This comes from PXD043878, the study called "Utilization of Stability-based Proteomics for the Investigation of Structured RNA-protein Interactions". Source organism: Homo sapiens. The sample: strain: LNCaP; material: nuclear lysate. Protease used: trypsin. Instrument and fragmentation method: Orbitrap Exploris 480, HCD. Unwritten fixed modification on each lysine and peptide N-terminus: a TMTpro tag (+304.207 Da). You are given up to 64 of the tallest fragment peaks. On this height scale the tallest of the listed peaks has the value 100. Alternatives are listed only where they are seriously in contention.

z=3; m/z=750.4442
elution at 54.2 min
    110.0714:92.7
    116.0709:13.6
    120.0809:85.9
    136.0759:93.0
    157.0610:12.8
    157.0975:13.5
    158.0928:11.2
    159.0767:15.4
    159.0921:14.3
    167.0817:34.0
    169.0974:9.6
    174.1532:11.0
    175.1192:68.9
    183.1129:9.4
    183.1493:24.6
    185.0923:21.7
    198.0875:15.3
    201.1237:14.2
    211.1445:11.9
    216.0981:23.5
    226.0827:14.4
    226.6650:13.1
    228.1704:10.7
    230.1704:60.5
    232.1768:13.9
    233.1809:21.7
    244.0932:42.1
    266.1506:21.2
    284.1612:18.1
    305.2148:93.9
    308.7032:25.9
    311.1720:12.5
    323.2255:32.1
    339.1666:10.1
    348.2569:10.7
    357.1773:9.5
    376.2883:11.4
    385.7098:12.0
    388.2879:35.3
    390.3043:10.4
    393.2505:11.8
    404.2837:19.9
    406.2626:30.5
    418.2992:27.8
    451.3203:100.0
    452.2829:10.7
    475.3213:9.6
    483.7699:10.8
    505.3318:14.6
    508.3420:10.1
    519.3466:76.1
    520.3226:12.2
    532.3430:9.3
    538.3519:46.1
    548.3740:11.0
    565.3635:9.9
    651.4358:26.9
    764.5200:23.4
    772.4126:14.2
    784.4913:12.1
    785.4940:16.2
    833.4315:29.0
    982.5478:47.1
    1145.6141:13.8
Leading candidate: TLPPATSTEPSVILSK (0.90)
Modifications: only the fixed ones
Elemental formula: C89[13C]14H175N19[15N]4O31
Precursor error: -3.0 ppm
Protein: Protein LYRIC (MTDH, Q86UE4)
Protein positions: 511-526
Organism: Homo sapiens
Observed mass: 2248.311 Da
Stretches of unproven order: P3-A5, T6-V12
Annotation: cleaved tag = 305.2148 | b_1 = 406.2626 | y_1 = 451.3203 | b_2 = 519.3466 | y_2 = 538.3519 | y_3 = 651.4358 | y_4 = 764.5200 | b_5 = 784.4913